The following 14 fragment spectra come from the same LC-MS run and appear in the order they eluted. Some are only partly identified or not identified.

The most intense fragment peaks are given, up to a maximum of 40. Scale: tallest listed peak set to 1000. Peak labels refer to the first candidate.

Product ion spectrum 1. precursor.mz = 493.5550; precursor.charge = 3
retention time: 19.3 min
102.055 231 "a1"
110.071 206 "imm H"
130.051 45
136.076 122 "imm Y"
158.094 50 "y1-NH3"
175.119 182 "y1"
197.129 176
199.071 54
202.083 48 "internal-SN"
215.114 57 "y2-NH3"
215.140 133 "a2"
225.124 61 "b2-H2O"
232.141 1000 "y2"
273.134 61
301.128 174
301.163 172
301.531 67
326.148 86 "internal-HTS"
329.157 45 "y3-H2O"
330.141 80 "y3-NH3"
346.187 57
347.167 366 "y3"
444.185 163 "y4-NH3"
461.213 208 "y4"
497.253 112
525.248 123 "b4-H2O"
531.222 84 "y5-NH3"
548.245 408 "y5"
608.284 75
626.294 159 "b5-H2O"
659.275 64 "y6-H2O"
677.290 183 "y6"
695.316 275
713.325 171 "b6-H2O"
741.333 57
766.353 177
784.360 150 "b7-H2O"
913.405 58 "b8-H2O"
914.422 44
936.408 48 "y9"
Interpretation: ELYHTSAESNN[Deamidated]GR
Conf.: 98%
Mods: deamidation on N11 | Residues the ladder does not order: E1-H4, T5-A7

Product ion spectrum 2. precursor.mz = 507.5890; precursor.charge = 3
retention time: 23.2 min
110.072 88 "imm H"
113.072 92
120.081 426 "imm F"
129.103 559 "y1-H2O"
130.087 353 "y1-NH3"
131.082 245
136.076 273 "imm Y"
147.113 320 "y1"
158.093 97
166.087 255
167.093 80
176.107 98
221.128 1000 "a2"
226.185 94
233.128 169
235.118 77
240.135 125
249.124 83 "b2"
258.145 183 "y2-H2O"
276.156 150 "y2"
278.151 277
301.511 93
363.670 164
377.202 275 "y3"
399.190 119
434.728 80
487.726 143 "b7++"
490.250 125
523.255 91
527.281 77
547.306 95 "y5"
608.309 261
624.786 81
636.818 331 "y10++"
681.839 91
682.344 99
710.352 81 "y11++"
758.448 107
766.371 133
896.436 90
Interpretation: TFYDRPH[Carbamidomethyl]AVTEK
Conf.: 50%
Could also be: TFYD[Carbamidomethyl]RPHAVTEK (confidence 10%); [Carbamidomethyl]-TFYDRPHAVTEK (confidence 10%)

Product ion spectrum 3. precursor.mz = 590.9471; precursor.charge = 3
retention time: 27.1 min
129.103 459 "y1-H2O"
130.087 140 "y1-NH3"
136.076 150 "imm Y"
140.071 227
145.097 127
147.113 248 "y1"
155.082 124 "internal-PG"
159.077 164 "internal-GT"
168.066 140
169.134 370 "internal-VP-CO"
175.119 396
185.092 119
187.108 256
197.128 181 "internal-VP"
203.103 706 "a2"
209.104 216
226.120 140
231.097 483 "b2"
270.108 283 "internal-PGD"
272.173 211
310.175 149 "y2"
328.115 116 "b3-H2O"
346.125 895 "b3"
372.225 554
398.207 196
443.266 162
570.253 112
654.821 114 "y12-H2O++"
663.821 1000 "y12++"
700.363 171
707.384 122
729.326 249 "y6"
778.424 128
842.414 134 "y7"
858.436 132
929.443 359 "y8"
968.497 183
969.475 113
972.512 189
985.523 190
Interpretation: TEDVPGDKSIC[Carbamidomethyl]GTTYK
Conf.: 99%
Mods: carbamidomethylation on C11 | Residues the ladder does not order: T1-E2, P5-K8, C11-T14

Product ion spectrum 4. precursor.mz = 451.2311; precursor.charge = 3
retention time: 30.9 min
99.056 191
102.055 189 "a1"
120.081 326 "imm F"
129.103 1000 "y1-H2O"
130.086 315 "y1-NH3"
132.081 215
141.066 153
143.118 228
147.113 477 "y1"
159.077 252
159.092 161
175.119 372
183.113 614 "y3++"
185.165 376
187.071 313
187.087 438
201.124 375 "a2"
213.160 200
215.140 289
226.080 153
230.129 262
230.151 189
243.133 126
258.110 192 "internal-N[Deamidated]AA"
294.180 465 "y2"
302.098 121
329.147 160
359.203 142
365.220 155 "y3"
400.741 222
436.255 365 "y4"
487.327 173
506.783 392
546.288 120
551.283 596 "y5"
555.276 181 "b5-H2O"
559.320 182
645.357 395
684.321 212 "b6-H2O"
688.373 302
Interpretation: EVTKDEVN[Deamidated]AAFK
Conf.: 90%
Mods: deamidation on N8 | From protein: Type I glyceraldehyde-3-phosphate dehydrogenase (gap, A0ABY6I3E6) | Residues the ladder does not order: E1-V7

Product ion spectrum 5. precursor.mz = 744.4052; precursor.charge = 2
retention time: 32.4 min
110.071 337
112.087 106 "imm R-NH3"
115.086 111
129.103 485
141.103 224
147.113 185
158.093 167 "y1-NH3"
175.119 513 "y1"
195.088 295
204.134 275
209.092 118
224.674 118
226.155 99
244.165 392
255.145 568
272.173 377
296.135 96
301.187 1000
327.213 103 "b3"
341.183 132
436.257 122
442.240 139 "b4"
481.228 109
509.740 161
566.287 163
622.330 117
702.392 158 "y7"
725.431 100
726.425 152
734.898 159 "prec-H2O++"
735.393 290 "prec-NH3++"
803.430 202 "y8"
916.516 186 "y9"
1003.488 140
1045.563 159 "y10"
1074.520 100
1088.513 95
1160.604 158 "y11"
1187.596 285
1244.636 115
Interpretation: LGRDELTGLQASAR with an M+1 precursor
Conf.: 90%
Mods: none | From protein: PhzF family phenazine biosynthesis protein (OGH68_05525, A0ABY6I4Q1) | Residues the ladder does not order: L1-R3, G8-A13

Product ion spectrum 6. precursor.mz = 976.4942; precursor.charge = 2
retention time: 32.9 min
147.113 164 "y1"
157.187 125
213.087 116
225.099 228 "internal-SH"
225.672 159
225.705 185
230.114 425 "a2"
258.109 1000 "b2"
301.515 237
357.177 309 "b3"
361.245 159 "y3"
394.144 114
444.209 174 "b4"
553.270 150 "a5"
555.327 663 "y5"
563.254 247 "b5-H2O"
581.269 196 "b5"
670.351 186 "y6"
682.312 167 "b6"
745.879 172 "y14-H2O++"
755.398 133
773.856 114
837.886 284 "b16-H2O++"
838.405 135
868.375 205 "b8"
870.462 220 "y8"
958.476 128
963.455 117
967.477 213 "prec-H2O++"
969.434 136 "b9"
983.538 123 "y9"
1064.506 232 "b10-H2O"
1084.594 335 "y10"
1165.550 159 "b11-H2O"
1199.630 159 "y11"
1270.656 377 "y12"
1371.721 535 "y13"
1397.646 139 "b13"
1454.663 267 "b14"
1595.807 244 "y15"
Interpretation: [Carbamidomethyl]-AEVSHTADTITVDGHTIK
Conf.: 75%

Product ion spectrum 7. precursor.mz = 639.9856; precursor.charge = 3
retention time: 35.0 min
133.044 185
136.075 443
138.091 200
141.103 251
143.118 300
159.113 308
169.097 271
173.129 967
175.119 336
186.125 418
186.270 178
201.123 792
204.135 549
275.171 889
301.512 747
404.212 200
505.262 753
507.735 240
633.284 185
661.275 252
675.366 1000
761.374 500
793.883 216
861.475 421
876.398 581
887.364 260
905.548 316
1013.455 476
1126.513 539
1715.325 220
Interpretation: unassigned

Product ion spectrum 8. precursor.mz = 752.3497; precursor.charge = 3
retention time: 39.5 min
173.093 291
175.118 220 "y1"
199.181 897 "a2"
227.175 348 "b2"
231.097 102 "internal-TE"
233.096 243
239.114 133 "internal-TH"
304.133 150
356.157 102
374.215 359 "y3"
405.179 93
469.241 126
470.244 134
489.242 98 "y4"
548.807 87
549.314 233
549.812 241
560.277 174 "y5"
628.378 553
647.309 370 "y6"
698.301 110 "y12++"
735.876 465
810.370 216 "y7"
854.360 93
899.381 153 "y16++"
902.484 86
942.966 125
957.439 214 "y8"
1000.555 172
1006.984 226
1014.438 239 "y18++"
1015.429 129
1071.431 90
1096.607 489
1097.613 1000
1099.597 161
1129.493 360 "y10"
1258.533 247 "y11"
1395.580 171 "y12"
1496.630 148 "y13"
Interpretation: LLTEDSVTHEGDFYSADQAR with an M+1 precursor
Conf.: 99%
Mods: none | Residues the ladder does not order: T3-E4, D5-V7, G11-D12, Q18-A19

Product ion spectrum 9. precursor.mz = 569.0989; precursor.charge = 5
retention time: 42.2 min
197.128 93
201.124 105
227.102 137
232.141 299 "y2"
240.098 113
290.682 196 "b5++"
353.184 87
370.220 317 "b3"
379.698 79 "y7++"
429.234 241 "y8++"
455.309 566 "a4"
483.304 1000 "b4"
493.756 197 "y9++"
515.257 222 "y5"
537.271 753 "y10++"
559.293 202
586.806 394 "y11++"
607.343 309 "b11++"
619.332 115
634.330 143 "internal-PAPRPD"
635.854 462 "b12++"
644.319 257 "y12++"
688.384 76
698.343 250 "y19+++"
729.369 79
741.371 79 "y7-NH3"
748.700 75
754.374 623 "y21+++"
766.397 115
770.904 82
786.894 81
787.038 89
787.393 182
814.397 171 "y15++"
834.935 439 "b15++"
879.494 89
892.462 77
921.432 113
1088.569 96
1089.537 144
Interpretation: RVNLPPAPRPDGPWDVSEVSRPGEGR with an M+1 precursor
Conf.: 99%
Mods: none | From protein: DUF3710 domain-containing protein (OGH68_28015, A0ABY6IG91) | Residues the ladder does not order: R1-N3, P6-A7, P8-D11, P13-W14, S20-R21, P22-E24, G25-R26

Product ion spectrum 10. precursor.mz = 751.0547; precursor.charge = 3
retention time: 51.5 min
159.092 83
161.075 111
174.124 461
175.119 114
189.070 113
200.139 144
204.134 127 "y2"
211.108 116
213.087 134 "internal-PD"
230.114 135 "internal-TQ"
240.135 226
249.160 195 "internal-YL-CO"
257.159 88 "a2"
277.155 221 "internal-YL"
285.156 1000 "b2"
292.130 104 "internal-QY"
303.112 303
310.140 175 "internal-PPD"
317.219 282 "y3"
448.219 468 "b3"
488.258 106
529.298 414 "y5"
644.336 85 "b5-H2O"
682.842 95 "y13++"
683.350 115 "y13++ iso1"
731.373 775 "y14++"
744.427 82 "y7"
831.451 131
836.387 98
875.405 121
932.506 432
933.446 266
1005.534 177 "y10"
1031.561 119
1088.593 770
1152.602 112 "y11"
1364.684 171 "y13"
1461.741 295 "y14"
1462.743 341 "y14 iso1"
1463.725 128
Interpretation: [Carbamidomethyl]-VQYLTQPPDFGGFSKPDLGK
Conf.: 70%

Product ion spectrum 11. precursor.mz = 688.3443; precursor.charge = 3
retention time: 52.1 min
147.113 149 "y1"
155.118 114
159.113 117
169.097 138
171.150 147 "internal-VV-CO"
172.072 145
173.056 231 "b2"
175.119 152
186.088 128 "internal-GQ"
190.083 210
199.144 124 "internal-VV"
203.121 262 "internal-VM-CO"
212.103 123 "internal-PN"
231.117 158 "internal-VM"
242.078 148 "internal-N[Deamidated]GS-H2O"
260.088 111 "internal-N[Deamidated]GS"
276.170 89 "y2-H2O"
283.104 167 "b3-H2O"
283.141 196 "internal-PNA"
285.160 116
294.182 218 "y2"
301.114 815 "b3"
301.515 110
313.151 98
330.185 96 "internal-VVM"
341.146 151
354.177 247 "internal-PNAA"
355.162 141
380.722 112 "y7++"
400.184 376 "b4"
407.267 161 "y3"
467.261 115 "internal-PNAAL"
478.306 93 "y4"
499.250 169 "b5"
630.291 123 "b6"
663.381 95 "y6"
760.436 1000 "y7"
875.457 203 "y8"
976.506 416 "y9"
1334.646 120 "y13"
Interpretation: DGQVVMVN[Deamidated]GSVTDPNAALFK
Conf.: 90%
Mods: deamidation on N8 | Residues the ladder does not order: D1-G2, N8-V11, N15-A16

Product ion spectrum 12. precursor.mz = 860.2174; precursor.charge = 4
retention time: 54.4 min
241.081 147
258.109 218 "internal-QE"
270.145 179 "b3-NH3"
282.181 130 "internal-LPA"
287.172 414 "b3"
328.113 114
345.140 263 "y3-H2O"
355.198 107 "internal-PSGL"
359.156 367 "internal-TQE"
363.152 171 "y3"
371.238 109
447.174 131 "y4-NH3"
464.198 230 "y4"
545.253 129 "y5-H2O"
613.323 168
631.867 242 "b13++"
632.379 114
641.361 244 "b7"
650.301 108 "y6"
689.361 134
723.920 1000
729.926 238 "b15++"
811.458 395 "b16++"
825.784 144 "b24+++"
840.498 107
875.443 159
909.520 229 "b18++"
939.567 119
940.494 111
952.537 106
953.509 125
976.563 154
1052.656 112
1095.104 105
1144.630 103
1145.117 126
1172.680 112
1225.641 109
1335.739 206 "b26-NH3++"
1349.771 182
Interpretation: TGKPSGLPATRPVPVYPVKIEGDDVLVSVTQES with an M+2 precursor
Conf.: 90%
Mods: none | From protein: Non-heme iron oxygenase ferredoxin subunit (OGH68_08315, A0ABY6I418) | Residues the ladder does not order: T1-K3, P4-L7, P8-V13, P14-V15, P17-V18, K19-D24, V25-V27, S28-V29, Q31-S33

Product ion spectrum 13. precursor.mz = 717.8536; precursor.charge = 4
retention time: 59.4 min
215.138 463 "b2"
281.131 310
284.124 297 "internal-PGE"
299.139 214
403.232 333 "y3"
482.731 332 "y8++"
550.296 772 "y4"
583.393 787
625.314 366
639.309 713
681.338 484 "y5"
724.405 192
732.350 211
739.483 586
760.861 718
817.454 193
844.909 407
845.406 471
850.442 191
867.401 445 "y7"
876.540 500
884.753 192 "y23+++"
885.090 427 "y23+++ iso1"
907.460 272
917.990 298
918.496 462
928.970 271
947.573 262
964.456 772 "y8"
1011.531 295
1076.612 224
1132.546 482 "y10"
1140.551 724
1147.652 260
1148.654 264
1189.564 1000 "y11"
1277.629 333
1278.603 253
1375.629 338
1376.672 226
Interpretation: TLPAELRESVEEHWGPAPGEMFLDR with an M+2 precursor
Conf.: 90%
Mods: none | Residues the ladder does not order: T1-L2, P3-W14, P16-A17, G19-E20, L23-R25

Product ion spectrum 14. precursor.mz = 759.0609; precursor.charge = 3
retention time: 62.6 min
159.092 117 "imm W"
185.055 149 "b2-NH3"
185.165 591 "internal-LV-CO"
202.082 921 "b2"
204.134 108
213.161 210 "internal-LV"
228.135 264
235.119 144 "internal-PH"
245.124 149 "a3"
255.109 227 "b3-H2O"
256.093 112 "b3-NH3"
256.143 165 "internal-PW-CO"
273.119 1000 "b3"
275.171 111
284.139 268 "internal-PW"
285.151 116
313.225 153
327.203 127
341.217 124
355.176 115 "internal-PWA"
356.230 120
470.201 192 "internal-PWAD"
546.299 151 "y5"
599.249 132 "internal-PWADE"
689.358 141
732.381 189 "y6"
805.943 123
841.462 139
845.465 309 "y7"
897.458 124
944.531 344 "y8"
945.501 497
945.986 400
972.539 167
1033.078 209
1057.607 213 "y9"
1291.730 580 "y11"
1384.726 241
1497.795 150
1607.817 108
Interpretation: NSALPWADEPHLVLWQAATR
Conf.: 90%
Mods: none | Residues the ladder does not order: N1-S2, L4-E9, P10-H11, Q16-R20

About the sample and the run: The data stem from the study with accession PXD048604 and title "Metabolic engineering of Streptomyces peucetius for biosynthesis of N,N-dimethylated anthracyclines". Species: Streptomyces peucetius subsp. caesius. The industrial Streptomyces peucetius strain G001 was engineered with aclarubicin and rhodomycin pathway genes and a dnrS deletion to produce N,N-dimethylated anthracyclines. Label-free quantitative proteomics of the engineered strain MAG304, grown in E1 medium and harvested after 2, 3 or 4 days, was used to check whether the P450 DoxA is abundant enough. The digestion used trypsin. Instrument: Q Exactive HF; fragmentation: HCD.